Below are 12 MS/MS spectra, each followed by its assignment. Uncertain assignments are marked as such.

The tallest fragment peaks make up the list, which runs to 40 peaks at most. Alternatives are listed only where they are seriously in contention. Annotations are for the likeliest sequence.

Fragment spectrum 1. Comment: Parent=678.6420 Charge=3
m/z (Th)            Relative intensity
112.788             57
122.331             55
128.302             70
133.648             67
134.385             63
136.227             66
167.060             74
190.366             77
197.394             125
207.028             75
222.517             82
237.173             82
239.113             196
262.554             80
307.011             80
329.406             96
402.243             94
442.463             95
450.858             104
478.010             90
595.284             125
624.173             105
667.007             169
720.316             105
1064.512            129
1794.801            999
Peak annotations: none made
Leading candidate: unassigned

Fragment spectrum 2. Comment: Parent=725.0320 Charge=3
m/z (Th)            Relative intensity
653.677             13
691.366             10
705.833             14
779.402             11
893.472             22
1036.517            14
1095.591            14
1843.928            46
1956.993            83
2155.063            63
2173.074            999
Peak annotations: y7 at 893.472, y17^2 at 1036.517, y15 at 1843.928, y16 at 1956.993, precursor at 2173.074
Leading candidate: TDLEMQIEGLKEELAYLR and a sodium ion in place of a proton (+21.982 Da), position not fixed by the fragments - tentative

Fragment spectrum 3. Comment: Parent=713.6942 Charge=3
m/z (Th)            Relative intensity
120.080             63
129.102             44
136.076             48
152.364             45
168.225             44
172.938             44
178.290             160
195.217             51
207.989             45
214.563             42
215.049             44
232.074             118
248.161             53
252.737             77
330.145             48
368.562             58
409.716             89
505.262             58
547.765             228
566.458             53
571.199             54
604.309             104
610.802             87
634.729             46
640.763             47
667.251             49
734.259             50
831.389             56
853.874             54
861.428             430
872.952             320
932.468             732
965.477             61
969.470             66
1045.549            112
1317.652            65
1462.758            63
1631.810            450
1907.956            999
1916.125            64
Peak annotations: y1-18 at 129.102, y2 at 248.161, b7-18^2 at 409.716, y4 at 505.262, b9^2 at 547.765, b10^2 at 604.309, y7 at 861.428, y8 at 932.468, b8 at 965.477, y9 at 1045.549
Leading candidate: (cam)-QKHSQAVEELADQLEQTK - doubtful; QKH(cam)SQAVEELADQLEQTK - doubtful
The site of the modification is ambiguous.

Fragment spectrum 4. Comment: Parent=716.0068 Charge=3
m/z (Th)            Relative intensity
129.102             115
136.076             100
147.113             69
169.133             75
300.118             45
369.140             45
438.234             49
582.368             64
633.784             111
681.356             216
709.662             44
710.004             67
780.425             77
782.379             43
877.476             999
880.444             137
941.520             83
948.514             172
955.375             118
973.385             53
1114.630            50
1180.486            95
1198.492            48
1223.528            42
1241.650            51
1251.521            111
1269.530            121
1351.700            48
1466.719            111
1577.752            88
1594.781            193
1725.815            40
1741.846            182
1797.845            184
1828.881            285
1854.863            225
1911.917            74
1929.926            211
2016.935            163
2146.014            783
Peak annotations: y1-18 at 129.102, Imm-Y at 136.076, y1 at 147.113, b3-18 at 300.118, y3 at 438.234, y6 at 681.356, precursor-18^3 at 710.004, y7 at 780.425, y8 at 877.476, y9 at 948.514, b9-18 at 955.375, b9 at 973.385, b11-18 at 1180.486, b11 at 1198.492, b12-18 at 1251.521, b12 at 1269.530, y14 at 1466.719, y15-17 at 1577.752, y15 at 1594.781, y16 at 1741.846, y17 at 1828.881, y18-18 at 1911.917, y18 at 1929.926, precursor at 2146.014
Leading candidate: ESTSFQDVGPQAPVGSVYQK plus a sodium ion in place of a proton (+21.982 Da), site not determined - fairly confident
From protein: Drebrin-like protein (Dbnl, Q62418); Location: 145-164

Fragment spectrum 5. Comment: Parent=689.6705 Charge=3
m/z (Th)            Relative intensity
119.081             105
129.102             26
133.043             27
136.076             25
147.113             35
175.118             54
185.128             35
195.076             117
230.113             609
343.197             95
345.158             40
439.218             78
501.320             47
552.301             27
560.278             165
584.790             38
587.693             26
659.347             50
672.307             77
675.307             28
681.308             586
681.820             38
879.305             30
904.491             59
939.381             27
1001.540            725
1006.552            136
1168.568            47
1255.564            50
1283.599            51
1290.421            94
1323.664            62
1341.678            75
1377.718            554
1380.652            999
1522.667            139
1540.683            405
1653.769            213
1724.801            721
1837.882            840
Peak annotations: y1-18 at 129.102, Imm-C(cam) at 133.043, Imm-Y at 136.076, y1 at 147.113, internal-IA at 185.128, b2 at 230.113, b3 at 343.197, internal-AIC(cam) at 345.158, y3 at 439.218, y4 at 552.301, y9^2 at 584.790, b12-17^2 at 681.308, y11-18^2 at 681.820, y9 at 1168.568, y10 at 1283.599, y11 at 1380.652, y12-18 at 1522.667, y12 at 1540.683, y13 at 1653.769, y14 at 1724.801, y15 at 1837.882
Leading candidate: TQIAIC(cam)PN(deam)NHEVHIYEK - confident
Modifications: carbamidomethylation on C6 and deamidation on N8; Chemical formula: C90H139N25O29S; Precursor mass error: +0.3 ppm

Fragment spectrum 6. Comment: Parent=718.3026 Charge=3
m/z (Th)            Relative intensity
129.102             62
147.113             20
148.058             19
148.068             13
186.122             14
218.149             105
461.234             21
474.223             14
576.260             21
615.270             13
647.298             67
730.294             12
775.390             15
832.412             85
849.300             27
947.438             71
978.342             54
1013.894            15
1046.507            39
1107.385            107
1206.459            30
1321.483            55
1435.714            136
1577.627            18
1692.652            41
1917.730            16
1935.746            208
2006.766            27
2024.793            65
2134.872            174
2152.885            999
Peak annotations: y1-18 at 129.102, y1 at 147.113, b2 at 186.122, y2 at 218.149, y5 at 461.234, y10^2 at 474.223, y6 at 576.260, y7 at 647.298, y8 at 775.390, y9 at 832.412, b8 at 849.300, y10 at 947.438, b9 at 978.342, y11 at 1046.507, b10 at 1107.385, b11 at 1206.459, b12 at 1321.483, b15 at 1577.627, b16 at 1692.652, b19-18 at 1917.730, b19 at 1935.746, b20 at 2006.766, y20 at 2024.793, precursor at 2152.885
Leading candidate: KGTGDC(cam)S(fo)DEEVDGKADGADAK - tentative; KGT(fo)GDC(cam)SDEEVDGKADGADAK - tentative
The site of the modification is ambiguous.
From protein: Myosin-9 (Myh9, Q8VDD5); Location: 1937-1957

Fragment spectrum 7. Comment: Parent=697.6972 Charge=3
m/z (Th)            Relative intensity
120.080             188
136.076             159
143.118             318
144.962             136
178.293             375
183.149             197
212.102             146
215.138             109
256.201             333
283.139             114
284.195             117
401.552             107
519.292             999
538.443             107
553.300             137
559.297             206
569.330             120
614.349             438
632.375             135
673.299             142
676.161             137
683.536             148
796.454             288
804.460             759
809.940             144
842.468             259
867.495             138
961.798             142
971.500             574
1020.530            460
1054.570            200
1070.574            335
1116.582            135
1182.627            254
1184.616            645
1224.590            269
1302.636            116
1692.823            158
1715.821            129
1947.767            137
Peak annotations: Imm-F at 120.080, a1 at 143.118, a2 at 256.201, b2 at 284.195, y5 at 519.292, b5 at 569.330, y6 at 632.375, b7 at 796.454, y8 at 804.460, b8 at 867.495, y10 at 1020.530, y12 at 1224.590
Leading candidate: (cam)-IIGLDQVAGM(ox)SETALPGAFK - doubtful; IIGLD(cam)QVAGM(ox)SETALPGAFK - doubtful
The site of the modification is ambiguous.

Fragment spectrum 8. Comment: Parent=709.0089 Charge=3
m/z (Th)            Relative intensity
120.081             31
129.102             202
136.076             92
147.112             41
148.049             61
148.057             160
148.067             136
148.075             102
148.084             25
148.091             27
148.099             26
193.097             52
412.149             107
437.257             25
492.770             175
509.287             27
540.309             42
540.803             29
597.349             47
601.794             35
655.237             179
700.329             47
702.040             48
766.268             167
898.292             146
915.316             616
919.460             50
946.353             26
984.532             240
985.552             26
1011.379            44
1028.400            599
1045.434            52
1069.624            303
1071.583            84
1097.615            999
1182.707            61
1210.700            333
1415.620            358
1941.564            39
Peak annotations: y1-18 at 129.102, y1 at 147.112, y3 at 412.149, b8^2 at 492.770, b9-18^2 at 540.309, b9-17^2 at 540.803, y5 at 655.237, y6-18 at 766.268, y7-17 at 898.292, y7 at 915.316, b8 at 984.532, y8-17 at 1011.379, y8 at 1028.400, a9 at 1069.624, b9 at 1097.615, a10 at 1182.707, b10 at 1210.700
Leading candidate: LKKLEEDQIIMEDQNC(triox)K - tentative

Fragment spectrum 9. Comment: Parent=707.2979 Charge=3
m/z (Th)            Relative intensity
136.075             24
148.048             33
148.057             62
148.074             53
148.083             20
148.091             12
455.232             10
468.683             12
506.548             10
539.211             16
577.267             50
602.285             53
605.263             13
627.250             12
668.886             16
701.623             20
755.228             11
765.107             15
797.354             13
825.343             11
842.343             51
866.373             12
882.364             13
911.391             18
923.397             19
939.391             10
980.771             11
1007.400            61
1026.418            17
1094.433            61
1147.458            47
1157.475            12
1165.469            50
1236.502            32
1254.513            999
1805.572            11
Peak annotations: Imm-Y at 136.075, b14-17^2 at 539.211, y7 at 605.263, precursor-17^3 at 701.623, y9 at 825.343, b10 at 866.373, y10 at 882.364, b11 at 923.397, y11 at 939.391, y12 at 1026.418, y16-18 at 1236.502, y16 at 1254.513
Leading candidate: GSRGGSGGSYGGGGSGGGYGGGSGS(fo)R - doubtful; GSRGGSGGSYGGGGSGGGYGGGS(fo)GSR - doubtful
The site of the modification is ambiguous.

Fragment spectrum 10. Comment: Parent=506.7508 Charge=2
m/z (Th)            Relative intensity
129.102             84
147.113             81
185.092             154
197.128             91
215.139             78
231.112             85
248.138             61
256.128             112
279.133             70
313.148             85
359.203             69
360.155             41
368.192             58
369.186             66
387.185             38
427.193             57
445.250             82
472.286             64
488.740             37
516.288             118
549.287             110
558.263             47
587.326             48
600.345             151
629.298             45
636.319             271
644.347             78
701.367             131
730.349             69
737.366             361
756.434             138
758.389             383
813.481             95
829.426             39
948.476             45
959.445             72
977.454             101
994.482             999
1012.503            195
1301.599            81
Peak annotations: y1-18 at 129.102, y1 at 147.113, a2 at 248.138, b3-17 at 360.155, y7^2 at 369.186, y5 at 549.287, y6 at 636.319, y7 at 737.366
Leading candidate: QFTSSS(fo)SIK - doubtful; QFTSS(fo)SSIK - doubtful; QFTSSSS(fo)IK - doubtful
The site of the modification is ambiguous.

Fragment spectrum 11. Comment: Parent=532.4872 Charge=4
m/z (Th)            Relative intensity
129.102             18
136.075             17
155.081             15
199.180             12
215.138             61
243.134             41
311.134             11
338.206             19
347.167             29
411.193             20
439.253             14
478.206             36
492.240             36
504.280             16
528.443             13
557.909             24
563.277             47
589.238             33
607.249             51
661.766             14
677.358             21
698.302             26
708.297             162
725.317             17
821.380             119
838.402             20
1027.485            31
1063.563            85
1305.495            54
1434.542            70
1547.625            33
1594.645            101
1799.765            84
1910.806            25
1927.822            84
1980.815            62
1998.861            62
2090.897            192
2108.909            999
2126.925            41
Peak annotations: y1-18 at 129.102, b3-17 at 311.134, y5 at 492.240, y15^3 at 557.909, y6 at 563.277, b11^2 at 661.766, b11-17 at 1305.495, b12-17 at 1434.542, b13-17 at 1547.625, y16 at 1799.765, y17-17 at 1910.806, y17 at 1927.822, b18 at 1980.815, y18 at 1998.861, precursor at 2126.925
Leading candidate: QAQQERDELADEIANSSGK and a calcium ion in place of two protons (+37.947 Da), position not fixed by the fragments - tentative

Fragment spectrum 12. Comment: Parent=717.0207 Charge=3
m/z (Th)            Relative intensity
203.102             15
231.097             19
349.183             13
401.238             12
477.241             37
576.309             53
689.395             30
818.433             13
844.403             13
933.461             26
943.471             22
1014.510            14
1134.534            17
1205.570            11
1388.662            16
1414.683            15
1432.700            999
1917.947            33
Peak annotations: a2 at 203.102, b2 at 231.097, y3 at 349.183, y4 at 477.241, y13-17 at 1388.662, y17 at 1917.947
Leading candidate: TEELNREVATNTEALQSSR with an M+1 precursor - tentative

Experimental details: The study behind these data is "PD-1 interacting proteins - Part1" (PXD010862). The biological source of the sample is Mus musculus. Proteins were subjected to digestion with trypsin. The experiment used Orbitrap Fusion Lumos as its mass spectrometer. Note that fragments of known charge are reported as if singly charged.